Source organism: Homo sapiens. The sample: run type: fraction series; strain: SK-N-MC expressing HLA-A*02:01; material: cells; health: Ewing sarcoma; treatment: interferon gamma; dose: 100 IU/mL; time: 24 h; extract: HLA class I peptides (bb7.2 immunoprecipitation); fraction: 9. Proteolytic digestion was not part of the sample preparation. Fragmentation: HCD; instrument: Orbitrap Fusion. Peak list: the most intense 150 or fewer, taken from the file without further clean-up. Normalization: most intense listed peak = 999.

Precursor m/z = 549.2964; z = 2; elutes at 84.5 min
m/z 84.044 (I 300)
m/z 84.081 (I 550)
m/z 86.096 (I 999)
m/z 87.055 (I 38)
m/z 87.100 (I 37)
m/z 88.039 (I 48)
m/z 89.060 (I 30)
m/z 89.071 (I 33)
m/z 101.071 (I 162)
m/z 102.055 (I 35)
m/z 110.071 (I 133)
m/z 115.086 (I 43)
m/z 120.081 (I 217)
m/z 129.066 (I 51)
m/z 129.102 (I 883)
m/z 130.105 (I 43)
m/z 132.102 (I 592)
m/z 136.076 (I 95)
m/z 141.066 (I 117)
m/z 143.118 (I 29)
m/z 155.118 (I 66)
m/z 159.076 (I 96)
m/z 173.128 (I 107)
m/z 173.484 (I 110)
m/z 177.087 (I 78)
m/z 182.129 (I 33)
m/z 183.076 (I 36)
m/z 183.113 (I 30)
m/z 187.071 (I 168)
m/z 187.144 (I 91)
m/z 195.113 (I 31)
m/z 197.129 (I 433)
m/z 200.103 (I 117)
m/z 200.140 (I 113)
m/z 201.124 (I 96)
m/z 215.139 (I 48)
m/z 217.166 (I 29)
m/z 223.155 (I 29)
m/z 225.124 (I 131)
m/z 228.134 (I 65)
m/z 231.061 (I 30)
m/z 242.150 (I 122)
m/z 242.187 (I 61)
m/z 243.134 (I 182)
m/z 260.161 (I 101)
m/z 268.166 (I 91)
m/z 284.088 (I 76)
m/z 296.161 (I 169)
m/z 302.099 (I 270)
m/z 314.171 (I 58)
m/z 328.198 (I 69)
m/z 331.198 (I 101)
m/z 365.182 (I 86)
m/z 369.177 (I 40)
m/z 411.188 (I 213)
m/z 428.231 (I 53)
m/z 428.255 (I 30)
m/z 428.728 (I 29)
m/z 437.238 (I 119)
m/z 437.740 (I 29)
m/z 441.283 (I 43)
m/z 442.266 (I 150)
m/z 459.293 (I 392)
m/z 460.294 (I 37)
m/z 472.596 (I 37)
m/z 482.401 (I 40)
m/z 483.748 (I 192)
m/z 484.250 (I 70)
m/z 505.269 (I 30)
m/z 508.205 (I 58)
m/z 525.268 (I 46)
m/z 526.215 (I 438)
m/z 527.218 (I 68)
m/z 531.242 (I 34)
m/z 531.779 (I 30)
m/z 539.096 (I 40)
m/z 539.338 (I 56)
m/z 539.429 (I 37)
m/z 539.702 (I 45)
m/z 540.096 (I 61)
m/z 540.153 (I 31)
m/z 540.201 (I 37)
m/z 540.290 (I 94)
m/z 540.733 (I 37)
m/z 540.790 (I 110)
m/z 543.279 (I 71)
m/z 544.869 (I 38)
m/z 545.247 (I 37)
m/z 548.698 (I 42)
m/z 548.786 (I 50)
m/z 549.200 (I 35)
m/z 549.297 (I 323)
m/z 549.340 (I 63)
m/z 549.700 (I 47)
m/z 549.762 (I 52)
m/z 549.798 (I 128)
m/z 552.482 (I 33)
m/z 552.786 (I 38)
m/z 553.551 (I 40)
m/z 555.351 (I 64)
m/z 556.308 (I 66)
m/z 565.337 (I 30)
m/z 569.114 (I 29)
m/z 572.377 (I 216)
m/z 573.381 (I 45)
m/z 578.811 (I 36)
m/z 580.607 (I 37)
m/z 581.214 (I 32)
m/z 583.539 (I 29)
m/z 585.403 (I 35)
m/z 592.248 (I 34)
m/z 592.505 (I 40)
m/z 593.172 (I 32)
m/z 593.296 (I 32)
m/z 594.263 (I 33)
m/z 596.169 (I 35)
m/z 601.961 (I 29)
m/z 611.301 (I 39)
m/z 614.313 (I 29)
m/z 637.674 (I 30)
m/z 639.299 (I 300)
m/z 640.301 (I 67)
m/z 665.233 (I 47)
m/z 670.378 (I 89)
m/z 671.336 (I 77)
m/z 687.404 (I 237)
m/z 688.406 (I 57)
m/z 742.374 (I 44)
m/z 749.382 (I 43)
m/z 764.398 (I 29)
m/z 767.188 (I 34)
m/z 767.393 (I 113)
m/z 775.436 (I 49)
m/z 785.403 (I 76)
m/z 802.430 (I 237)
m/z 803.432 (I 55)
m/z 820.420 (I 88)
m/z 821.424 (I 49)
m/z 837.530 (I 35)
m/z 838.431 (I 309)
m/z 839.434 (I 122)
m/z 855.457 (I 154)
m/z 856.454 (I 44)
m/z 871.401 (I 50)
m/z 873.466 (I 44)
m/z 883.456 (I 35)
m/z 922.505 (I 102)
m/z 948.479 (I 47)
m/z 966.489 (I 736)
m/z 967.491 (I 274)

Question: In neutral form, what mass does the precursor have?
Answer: It is 1096.578 Da, since (m/z − 1.00728) × 2 gives that value.

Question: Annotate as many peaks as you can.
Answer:
- 132.102: y1 +L
- 260.161: y2 +Q
- 331.198: y3 +A
- 459.293: y4 +K
- 572.377: y5 +L
- 687.404: y6 +D
- 802.430: y7 +D
- 873.466: y8 +A
- 437.238: y8++
- 225.124: b2 +[Gln->pyro-Glu]-QL
- 296.161: b3 +A
- 411.188: b4 +D
- 526.215: b5 +D
- 639.299: b6 +L
- 767.393: b7 +K
- 838.431: b8 +A
- 966.489: b9 +Q
- 483.748: b9++
- 242.150: y2-H2O
- 243.134: y2-NH3
- 314.171: y3-NH3
- 441.283: y4-H2O
- 442.266: y4-NH3
- 555.351: y5-NH3
- 670.378: y6-NH3
- 785.403: y7-NH3
- 855.457: y8-H2O
- 428.231: y8-H2O++
- 428.728: y8-NH3++
- 508.205: b5-H2O
- 749.382: b7-H2O
- 820.420: b8-H2O
- 948.479: b9-H2O
- 84.044: a1
- 197.129: a2
- 268.166: a3
- 611.301: a6
- 540.290: parent-H2O++
- 549.297: parent++
- 159.076: int AD-CO
- 187.071: int AD
- 200.103: int AQ
- 200.140: int KA
- 231.061: int DD
- 242.187: int LK
- 302.099: int ADD
- 328.198: int KAQ
- 84.081: K-NH3 immonium
- 86.096: L/I immonium
- 88.039: D immonium
- 101.071: Q immonium
- 87.100: L/I immonium M+1
- 437.740: y8++ M+1
- 460.294: y4 M+1
- 484.250: b9++ M+1
- 527.218: b5 M+1
- 540.790: parent-H2O++ M+1
- 573.381: y5 M+1
- 640.301: b6 M+1
- 688.406: y6 M+1
- 803.432: y7 M+1
- 821.424: b8-H2O M+1
- 839.434: b8 M+1
- 856.454: y8-H2O M+1
- 967.491: b9 M+1

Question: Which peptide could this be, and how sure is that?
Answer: [Gln->pyro-Glu]-QLADDLKAQL
How sure: high